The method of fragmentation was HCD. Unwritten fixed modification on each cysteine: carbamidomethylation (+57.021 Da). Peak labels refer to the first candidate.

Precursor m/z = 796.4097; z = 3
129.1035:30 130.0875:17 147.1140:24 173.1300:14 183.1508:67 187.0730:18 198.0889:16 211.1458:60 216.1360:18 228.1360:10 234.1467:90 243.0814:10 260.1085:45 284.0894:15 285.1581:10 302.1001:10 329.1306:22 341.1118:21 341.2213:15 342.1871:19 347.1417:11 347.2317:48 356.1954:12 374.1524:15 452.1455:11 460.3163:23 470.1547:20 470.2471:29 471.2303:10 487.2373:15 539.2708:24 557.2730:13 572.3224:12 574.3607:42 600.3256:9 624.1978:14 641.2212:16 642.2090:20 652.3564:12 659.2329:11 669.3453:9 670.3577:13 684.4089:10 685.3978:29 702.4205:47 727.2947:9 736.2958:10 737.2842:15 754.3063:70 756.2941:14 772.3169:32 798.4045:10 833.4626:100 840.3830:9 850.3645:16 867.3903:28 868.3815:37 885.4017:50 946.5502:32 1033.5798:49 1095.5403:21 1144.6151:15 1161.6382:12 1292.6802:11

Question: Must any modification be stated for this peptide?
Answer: No modifications to list.

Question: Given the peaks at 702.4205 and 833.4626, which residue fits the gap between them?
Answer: The spacing of 131.0421 matches methionine (M), whose residue mass is 131.0405.

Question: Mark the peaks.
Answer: 129.1035 [y1-H2O] | 130.0875 [y1-NH3] | 147.1140 [y1] | 183.1508 [internal-LP-CO] | 187.0730 [b2] | 211.1458 [internal-LP] | 216.1360 [y2-H2O] | 228.1360 [internal-NI] | 234.1467 [y2] | 260.1085 [internal-MQ] | 284.0894 [b3-H2O] | 285.1581 [internal-GNI] | 302.1001 [b3] | 329.1306 [internal-MQS-H2O] | 341.1118 [b4-H2O] | 341.2213 [internal-NIL] | 342.1871 [internal-PIM] | 347.1417 [internal-MQS] | 347.2317 [y3] | 356.1954 [internal-QNL] | 374.1524 [internal-MQN] | 460.3163 [y4] | 470.1547 [b5-H2O] | 470.2471 [internal-PIMQ] | 487.2373 [internal-IMQN] | 572.3224 [y10-H2O^2] | 574.3607 [y5] | 641.2212 [b7-H2O] | 642.2090 [b7-NH3] | 659.2329 [b7] | 684.4089 [y6-H2O] | 685.3978 [y6-NH3] | 702.4205 [y6] | 754.3063 [b8-H2O] | 772.3169 [b8] | 833.4626 [y7] | 867.3903 [b9-H2O] | 868.3815 [b9-NH3] | 885.4017 [b9] | 946.5502 [y8] | 1033.5798 [y9] | 1095.5403 [b11] | 1144.6151 [y10-NH3] | 1161.6382 [y10] | 1292.6802 [y11]

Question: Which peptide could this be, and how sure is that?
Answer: EGDGEGNILPIMQSIMQNLLSK 99%